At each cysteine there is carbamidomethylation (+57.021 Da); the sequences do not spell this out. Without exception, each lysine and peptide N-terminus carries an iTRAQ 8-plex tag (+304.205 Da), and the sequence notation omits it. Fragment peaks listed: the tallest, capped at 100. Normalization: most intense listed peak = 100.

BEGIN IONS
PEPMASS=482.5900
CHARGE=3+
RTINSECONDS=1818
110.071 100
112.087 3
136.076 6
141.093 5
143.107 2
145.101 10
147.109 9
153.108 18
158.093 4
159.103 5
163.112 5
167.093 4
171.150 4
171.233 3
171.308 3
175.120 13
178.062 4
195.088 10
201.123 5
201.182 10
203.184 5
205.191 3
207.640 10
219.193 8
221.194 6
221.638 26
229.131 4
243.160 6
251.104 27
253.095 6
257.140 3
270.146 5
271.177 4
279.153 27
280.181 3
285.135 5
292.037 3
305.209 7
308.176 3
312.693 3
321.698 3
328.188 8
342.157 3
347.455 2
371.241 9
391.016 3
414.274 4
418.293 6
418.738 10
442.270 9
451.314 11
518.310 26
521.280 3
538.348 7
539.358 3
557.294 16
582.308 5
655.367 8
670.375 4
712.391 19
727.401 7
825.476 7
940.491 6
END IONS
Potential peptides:
* HDLGHFM[+15.9949]LR - fairly high
Modifications: oxidation on M7
Mass error: -4.9 ppm
Matched intensity: 54%
Cleavages seen: 6 of 8
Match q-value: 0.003
Measured neutral mass: 1444.748 Da
Residues the ladder does not order: F6-L8
Identified fragments: 175.120 [y1], 582.308 [y4], 442.270 [b1], 221.638 [b1(2+)], 557.294 [b2], 279.153 [b2(2+)], 670.375 [b3], 727.401 [b4], 158.093 [y1-NH3], 271.177 [y2-NH3], 371.241 [y3-CH4SO], 518.310 [y4-CH4SO], 655.367 [y5-CH4SO], 712.391 [y6-CH4SO], 940.491 [y8-CH4SO], 270.146 [b2-H2O(2+)], 414.274 [a1], 342.157 [GHF internal], 110.071 [imm. H], 112.087 [imm. R-NH3], 305.209 [cleaved tag]

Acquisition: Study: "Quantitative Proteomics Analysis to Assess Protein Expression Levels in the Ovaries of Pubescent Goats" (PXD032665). Sample organism: Capra hircus. Sample details: strain: Anhui white goat; material: ovary; itraq mix: prepubertal and pubertal ovaries. enzyme=trypsin. Note that the instrument was Q Exactive HF.